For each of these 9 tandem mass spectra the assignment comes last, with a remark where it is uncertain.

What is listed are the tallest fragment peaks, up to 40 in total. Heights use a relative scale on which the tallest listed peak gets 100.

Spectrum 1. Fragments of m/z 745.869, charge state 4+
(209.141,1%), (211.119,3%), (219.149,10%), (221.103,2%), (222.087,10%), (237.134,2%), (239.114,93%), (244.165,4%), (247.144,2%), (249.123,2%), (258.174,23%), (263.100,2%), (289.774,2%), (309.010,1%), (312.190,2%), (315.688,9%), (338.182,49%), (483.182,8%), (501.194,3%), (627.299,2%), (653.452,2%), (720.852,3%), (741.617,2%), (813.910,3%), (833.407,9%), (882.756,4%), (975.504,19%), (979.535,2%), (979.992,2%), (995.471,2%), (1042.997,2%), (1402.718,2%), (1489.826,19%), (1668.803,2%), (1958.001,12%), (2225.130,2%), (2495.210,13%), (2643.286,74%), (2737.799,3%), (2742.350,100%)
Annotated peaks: internal HV-CO = 209.14; a2 = 211.12; internal VF-CO = 219.15; b2-H2O = 221.10; internal HV = 237.13; b2 = 239.11; internal VF = 247.14; internal FT = 249.12; y4^2 = 258.17; y5^2 = 315.69; b3 = 338.18; y10^2 = 627.30; parent-NH3^4 = 741.62; b14^2 = 813.91; y8 = 975.50; y22 = 2643.29; y23 = 2742.35
Potential peptides: {"THVFTLETGRLNQETYDVMDDIRAR": "high, 90%"}
Bonds covered: 7 of 24 | Order not shown by the fragments: T1-H2, F4-E14, Y16-D17, V18-D20, I22-R25

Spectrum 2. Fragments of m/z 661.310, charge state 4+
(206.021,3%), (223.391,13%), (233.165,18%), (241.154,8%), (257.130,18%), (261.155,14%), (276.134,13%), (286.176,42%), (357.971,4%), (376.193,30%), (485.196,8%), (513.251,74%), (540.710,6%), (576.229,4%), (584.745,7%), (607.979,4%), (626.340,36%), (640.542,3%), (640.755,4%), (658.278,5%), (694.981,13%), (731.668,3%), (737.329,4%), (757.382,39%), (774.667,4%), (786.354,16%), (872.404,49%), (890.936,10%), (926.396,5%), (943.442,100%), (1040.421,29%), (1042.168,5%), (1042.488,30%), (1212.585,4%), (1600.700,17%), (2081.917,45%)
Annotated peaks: y4^2 = 257.13; internal FQ = 276.13; b3 = 286.18; y3 = 376.19; y4 = 513.25; y5 = 626.34; y20^3 = 737.33; y6 = 757.38; y21^3 = 786.35; y7 = 872.40; y8 = 943.44; b11 = 1212.59; b15 = 1600.70; y19 = 2081.92
Potential peptides: {"TAIFQGGEDRHGEMAVADMIHNSR": "high, 90%"}
Bonds covered: 11 of 23 | Order not shown by the fragments: T1-I3, G6-H11, G12-A15, N22-R24

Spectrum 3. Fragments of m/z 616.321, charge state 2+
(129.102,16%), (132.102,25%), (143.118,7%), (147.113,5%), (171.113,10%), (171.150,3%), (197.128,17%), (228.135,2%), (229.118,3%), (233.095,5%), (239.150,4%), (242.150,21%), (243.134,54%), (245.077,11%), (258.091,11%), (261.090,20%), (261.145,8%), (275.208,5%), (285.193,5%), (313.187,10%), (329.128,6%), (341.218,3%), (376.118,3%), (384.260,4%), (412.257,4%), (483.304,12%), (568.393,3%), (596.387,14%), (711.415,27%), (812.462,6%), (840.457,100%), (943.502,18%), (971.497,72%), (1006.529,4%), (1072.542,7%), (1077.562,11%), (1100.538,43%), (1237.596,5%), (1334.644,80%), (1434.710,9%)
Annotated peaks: y1 = 132.10; internal VQ = 228.14; internal ID = 229.12; internal EM-CO = 233.10; b2-NH3 = 239.15; internal QI = 242.15; y2-H2O = 243.13; internal DE = 245.08; internal EM = 261.09; y2 = 261.15; internal VQI = 341.22; internal DEM = 376.12; b4 = 483.30; a5 = 568.39; b5 = 596.39; b6 = 711.42; a7 = 812.46; b7 = 840.46; a8 = 943.50; b8 = 971.50; a9 = 1072.54; b9 = 1100.54
Potential peptides: {"VRVQIDEMEL": "very high, 99%"}
Bonds covered: 6 of 9 | Order not shown by the fragments: V1-Q4

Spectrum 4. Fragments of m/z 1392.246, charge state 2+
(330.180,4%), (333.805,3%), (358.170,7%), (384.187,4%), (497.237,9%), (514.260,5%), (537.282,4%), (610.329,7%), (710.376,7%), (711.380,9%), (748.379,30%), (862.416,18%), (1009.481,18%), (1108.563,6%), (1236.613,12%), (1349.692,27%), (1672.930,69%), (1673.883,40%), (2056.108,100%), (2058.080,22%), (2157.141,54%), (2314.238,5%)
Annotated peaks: internal PTGQ = 384.19; y5 = 537.28; b7-NH3 = 610.33; b8-H2O = 710.38; b8-NH3 = 711.38; y7 = 748.38; y8 = 862.42; y9 = 1009.48; y10 = 1108.56; y11 = 1236.61; y12 = 1349.69; y15 = 1672.93; y19 = 2056.11; y20 = 2157.14
Potential peptides: {"ISGNVGVTPTGQPLILQVFNPNGAAYR": "high, 90%"}
Bonds covered: 10 of 26 | Order not shown by the fragments: I1-V7, P9-Q12, P13-I15, P21-N22, G23-R27

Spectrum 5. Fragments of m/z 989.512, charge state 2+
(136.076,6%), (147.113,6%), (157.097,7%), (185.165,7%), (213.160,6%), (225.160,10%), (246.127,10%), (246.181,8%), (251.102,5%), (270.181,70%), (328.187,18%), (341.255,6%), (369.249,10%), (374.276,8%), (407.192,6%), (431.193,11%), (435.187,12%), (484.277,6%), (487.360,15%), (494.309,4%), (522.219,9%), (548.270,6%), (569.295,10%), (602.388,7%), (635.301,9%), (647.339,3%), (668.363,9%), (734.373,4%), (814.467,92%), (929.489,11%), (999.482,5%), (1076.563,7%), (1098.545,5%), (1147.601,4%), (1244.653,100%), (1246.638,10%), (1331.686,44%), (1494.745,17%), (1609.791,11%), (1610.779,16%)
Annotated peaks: imm(Y) = 136.08; y1 = 147.11; b2 = 157.10; internal VI-CO = 185.17; internal VI = 213.16; y2 = 246.18; internal YS = 251.10; b3 = 270.18; internal IVD = 328.19; a4 = 341.26; b4 = 369.25; y3 = 374.28; internal PAFD = 431.19; b5 = 484.28; y4 = 487.36; internal PDDLK = 569.30; y5 = 602.39; b6 = 647.34; internal PDDLKV = 668.36; b7 = 734.37; y7 = 814.47; y8 = 929.49; y9 = 1076.56; y10 = 1147.60; y11 = 1244.65; y12 = 1331.69; y13 = 1494.75
Potential peptides: {"GVIVDYSPAFDPDDLKVK": "very high, 99%"}
Bonds covered: 15 of 17 | Order not shown by the fragments: G1-V2, P12-D13

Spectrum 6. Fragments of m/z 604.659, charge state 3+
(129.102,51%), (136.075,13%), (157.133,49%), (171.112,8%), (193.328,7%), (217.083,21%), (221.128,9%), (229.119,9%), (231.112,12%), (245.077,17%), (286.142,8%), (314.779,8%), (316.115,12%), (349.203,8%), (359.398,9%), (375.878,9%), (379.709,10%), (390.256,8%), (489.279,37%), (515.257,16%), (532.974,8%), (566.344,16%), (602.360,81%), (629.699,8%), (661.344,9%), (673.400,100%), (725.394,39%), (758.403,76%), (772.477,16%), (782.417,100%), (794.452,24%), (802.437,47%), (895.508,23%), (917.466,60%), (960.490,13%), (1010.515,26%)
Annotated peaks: y1-H2O = 129.10; internal LG = 171.11; b2 = 217.08; internal LD = 229.12; internal DE = 245.08; internal GLD = 286.14; internal DEA = 316.12; y4 = 489.28; b5 = 515.26; y5 = 602.36; y6 = 673.40; b7 = 725.39; b8 = 782.42; y7 = 802.44; b9 = 895.51; y8 = 917.47; b10 = 1010.52
Potential peptides: {"TDARAPLGLDEAIERGK": "very high, 99%"}
Bonds covered: 9 of 16 | Order not shown by the fragments: T1-D2, A3-A5, P6-L7, E14-K17

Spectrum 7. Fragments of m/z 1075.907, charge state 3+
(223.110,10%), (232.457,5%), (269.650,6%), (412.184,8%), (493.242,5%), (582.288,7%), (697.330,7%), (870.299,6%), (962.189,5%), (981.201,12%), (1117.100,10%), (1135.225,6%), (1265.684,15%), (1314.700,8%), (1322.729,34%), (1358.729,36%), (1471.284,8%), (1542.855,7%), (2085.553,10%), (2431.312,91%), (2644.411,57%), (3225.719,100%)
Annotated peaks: b6-H2O = 493.24; b7 = 582.29; y23^2 = 1265.68; y24^2 = 1322.73; y22 = 2431.31; y24 = 2644.41; parent = 3225.72
Potential peptides: {"VADGPAANVAQVLKDTGAEMLLNYLPVGSRR": "low, 60%"}

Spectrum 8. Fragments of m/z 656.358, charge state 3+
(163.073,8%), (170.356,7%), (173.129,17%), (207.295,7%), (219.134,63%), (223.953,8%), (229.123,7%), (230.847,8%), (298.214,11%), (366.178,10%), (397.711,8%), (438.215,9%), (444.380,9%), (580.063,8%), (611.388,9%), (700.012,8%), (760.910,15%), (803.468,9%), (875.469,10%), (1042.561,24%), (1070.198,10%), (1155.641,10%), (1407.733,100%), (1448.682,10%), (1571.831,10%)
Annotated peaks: y2 = 219.13; internal LHD = 366.18; y7-H2O^2 = 397.71; b5 = 611.39; b13^2 = 760.91; b9 = 1042.56; b10 = 1155.64; b12 = 1407.73
Potential peptides: {"IRLEVGPNYLHDIIDSI": "high, 90%"}
Bonds covered: 6 of 16 | Order not shown by the fragments: I1-V5, G6-Y9, H11-D12, I14-D15, S16-I17

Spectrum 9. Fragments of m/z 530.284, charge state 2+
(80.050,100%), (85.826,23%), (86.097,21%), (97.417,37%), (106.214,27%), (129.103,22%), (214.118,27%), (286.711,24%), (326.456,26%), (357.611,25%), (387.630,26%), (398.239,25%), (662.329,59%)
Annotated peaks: imm(L/I) = 86.10; y1-H2O = 129.10; b2 = 214.12; b4 = 398.24; y6 = 662.33
Potential peptides: {"VNALLGQGC[+57.0215]K": "low, 60%"}

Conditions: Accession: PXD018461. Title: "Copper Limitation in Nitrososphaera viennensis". The sample was prepared from Nitrososphaera viennensis EN76. The study examines how the soil ammonia-oxidizing archaeon Nitrososphaera viennensis responds to copper limitation induced by the chelator TETA. Transcriptomics compared copper-limited and copper-replete cultures. Proteomics covered only two copper-limited cultures harvested on day 13, with no control proteomes. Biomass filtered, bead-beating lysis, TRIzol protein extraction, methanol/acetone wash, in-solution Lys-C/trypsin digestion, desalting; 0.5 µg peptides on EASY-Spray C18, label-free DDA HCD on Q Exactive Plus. Cleaved with trypsin. The instrument was Q Exactive Plus. Multiply charged fragments may be listed at their singly charged m/z, since the data were charge-deconvoluted.